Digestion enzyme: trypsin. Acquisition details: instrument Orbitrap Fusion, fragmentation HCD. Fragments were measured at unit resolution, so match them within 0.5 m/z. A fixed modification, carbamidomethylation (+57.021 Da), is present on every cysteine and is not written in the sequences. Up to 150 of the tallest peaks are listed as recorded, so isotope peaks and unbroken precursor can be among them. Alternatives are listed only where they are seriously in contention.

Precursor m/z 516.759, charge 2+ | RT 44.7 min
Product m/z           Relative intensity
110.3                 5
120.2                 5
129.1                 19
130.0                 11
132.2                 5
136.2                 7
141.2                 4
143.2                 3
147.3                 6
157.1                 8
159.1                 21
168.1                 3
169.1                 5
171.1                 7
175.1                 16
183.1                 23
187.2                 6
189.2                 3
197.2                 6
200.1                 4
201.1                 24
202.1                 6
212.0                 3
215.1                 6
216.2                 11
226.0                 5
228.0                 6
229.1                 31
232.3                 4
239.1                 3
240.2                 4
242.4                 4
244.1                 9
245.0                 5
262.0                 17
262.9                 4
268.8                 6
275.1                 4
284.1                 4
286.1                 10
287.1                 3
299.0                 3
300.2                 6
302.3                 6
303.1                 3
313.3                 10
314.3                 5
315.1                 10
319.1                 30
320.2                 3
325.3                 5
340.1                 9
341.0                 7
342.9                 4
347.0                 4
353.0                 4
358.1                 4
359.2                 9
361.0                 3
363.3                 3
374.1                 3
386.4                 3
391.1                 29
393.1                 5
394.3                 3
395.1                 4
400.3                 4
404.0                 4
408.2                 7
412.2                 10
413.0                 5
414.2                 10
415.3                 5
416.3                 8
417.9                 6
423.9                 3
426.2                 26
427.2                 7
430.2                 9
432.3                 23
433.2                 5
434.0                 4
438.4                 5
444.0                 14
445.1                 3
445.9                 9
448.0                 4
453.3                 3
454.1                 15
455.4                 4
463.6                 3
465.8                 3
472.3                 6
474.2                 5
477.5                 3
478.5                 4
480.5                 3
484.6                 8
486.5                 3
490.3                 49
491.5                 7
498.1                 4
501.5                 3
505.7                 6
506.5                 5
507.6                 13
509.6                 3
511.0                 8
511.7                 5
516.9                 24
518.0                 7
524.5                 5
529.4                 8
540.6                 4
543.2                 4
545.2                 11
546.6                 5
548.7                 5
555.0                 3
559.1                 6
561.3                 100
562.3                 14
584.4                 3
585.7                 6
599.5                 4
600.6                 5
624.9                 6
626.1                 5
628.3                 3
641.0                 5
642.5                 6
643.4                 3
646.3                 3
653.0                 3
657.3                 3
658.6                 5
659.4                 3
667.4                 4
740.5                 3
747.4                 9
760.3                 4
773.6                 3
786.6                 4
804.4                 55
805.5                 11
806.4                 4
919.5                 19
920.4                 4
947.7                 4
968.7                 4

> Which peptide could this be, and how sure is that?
{"LDGWAVESR": "almost certain"}

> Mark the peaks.
157.1 [y1-H2O] | 159.1 [imm W] | 175.1 [y1] | 201.1 [a2] | 229.1 [b2] | 244.1 [y2-H2O] | 262.0 [y2] | 286.1 [b3] | 391.1 [y3] | 490.3 [y4] | 507.6 [precursor-H2O++] | 561.3 [y5] | 562.3 [y5 13C] | 747.4 [y6] | 804.4 [y7] | 805.5 [y7 13C] | 919.5 [y8] | 920.4 [y8 13C]

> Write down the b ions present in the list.
b2 and b3.